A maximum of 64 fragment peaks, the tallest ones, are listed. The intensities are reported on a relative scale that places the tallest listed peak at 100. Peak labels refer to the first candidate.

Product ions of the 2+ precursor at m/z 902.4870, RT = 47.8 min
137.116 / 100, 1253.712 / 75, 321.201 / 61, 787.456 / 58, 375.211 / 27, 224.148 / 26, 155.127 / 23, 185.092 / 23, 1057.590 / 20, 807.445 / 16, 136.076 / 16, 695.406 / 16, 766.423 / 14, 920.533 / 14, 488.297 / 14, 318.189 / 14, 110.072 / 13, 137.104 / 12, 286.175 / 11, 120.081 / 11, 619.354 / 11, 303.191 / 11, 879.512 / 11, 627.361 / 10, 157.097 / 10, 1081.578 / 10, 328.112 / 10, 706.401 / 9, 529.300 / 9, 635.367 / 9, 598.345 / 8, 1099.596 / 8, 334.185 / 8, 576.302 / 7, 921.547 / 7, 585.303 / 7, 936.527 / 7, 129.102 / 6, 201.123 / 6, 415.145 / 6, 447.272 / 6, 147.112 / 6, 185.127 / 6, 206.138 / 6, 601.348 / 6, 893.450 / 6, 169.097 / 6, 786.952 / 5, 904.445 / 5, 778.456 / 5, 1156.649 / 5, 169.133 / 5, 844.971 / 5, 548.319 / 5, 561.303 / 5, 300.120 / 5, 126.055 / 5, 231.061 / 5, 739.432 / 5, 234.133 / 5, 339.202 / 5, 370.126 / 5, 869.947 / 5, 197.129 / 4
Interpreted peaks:
110.07: imm H
120.08: imm F
136.08: imm Y
137.12: y1-18
155.13: y1
157.10: int(PS-28)
169.13: int(PV-28)
185.09: int(PS)
197.13: int(PV)
206.14: int(SK(+8.01)-18)
224.15: int(SK(+8.01))
231.06: b2
286.18: int(LTA)
300.12: a3
303.19: int(PSK(+8.01)-18)
318.19: y2
321.20: int(PSK(+8.01))
328.11: b3
334.19: int(PVH)
375.21: y3
415.15: b4
447.27: int(PVHL)
488.30: y4
529.30: y9^2+
548.32: int(PVHLT)
576.30: b11-18^2+
585.30: b11^2+
619.35: int(PVHLTA)
627.36: y11^2+
635.37: y5
695.41: y12^2+
706.40: y6
778.46: y14-18^2+
787.46: y14^2+
807.45: y7
844.97: y15^2+
920.53: y8
1057.59: y9
1156.65: y10
1253.71: y11
Call: DDPSK(+8.01)PVHLTAFLGYK(+8.01) - firm
Precursor mass error: +3.1 ppm; Bonds covered: 15 of 15; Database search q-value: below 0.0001; From protein: Large ribosomal subunit protein uL3 (RPL3, P39023); Species: Homo sapiens; Order not fixed by the main ion series: none

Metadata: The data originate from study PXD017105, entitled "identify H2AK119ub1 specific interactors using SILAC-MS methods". Sample organism: Homo sapiens. Protease for the digest: trypsin. Note that the data were acquired on Q Exactive with HCD fragmentation.